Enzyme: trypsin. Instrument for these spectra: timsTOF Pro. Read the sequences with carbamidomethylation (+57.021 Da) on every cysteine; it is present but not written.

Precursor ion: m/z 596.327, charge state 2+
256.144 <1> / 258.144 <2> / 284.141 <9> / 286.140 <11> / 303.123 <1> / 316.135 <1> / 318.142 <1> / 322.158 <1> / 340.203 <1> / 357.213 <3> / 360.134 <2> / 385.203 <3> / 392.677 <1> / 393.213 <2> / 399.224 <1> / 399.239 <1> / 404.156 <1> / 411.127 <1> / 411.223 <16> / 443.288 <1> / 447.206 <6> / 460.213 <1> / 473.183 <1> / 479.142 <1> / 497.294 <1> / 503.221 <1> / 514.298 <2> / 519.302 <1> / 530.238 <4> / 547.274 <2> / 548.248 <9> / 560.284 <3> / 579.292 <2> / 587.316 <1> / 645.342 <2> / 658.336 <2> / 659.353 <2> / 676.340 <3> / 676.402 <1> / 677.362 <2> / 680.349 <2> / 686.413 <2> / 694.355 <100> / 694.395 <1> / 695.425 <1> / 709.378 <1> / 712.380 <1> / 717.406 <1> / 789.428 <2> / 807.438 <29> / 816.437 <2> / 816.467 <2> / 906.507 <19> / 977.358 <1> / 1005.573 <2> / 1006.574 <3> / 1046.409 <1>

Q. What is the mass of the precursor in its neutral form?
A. The m/z less the proton mass (1.00728), all multiplied by 2, is 1190.639 Da.

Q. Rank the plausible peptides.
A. GEVVIPWYTK
Confidence in the match: 99%

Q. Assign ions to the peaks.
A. 256.14 is int PW-CO | 258.14 is a3 | 284.14 is int PW | 286.14 is b3 | 393.21 is y3-H2O | 411.22 is y3 | 548.25 is int PWYT | 560.28 is int IPWY | 579.29 is y4-H2O | 587.32 is precursor-H2O²⁺ | 676.34 is y5-H2O | 694.36 is y5 | 789.43 is y6-H2O | 807.44 is y6 | 906.51 is y7 | 1005.57 is y8

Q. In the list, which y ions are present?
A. y3, y5, y6, y7 and y8.

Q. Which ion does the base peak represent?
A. At m/z 694.355: y5, corresponding to the last 5 residues (PWYTK), charge 1+.